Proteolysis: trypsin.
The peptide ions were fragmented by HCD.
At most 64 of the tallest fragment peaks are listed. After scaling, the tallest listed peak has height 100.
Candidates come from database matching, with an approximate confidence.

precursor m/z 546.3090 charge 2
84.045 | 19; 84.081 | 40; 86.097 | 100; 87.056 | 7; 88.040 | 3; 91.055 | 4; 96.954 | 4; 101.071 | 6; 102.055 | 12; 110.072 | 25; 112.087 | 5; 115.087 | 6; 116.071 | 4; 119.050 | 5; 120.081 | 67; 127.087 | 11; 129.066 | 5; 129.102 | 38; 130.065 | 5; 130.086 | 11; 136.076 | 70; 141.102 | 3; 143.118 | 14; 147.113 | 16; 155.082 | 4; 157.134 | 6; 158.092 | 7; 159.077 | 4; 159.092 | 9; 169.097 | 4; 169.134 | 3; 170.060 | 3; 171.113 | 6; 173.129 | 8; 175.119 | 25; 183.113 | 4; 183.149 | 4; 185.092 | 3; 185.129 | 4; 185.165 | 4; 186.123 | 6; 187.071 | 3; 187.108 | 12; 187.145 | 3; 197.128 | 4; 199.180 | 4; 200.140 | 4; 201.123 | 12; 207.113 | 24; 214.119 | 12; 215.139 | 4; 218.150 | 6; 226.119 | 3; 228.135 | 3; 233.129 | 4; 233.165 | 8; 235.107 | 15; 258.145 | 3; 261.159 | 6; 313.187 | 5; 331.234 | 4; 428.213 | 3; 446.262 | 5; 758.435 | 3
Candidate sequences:
#1 YAVNVVDLAK, 50%
#2 YAVNVVDIAK, 50%
These differ only by I and L, which have the same mass.
Peak labels for the leading candidate:
- y1, 147.113
- y2, 218.150
- y3, 331.234
- y4, 446.262
- y7, 758.435
- b2, 235.107
- y1-H2O, 129.102
- y1-NH3, 130.086
- y2-H2O, 200.140
- y2-NH3, 201.123
- a2, 207.113
- internal VNV, 313.187
- internal NVVD, 428.213
- imm(K-NH3), 84.081
- imm(L/I), 86.097
- imm(N), 87.056
- imm(D), 88.040
- imm(Y), 136.076